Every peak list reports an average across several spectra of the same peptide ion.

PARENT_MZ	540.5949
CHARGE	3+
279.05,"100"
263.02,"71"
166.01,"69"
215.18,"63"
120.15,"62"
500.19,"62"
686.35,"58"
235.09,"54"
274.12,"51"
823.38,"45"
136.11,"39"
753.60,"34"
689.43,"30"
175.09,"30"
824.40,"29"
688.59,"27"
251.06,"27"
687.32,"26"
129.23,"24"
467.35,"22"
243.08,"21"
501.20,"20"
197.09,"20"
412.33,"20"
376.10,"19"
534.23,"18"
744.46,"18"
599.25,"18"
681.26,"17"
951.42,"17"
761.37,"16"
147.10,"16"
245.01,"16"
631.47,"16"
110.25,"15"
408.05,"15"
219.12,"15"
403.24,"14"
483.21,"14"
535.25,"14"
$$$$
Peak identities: {"y1 +R": 175.09, "y2 +V": 274.12, "y3 +E": 403.24, "y4 +P": 500.19, "y5 +V": 599.25, "y6 +S": 686.35, "y7 +H": 823.38, "y7++": 412.33, "y11++": 689.43, "y12++ +E": 753.60, "b2 +IE": 243.08, "y4-NH3": 483.21, "a2": 215.18, "immonium F": 120.15, "immonium Y": 136.11, "y4 isotope": 501.20, "y6 isotope": 687.32, "y7 isotope": 824.40}
Possible sequences: {"IEDYFQ(deam)HSVPEVR": "confident"}
PTMs: deamidation on Q6
Intensity explained: 50%
Backbone bonds with an ion: 9 of 12
Order not shown by the fragments: D3-Q6

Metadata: The origin of the sample is Zea mays. The fragments were produced by HCD. Fragment m/z values are accurate only to about 0.5.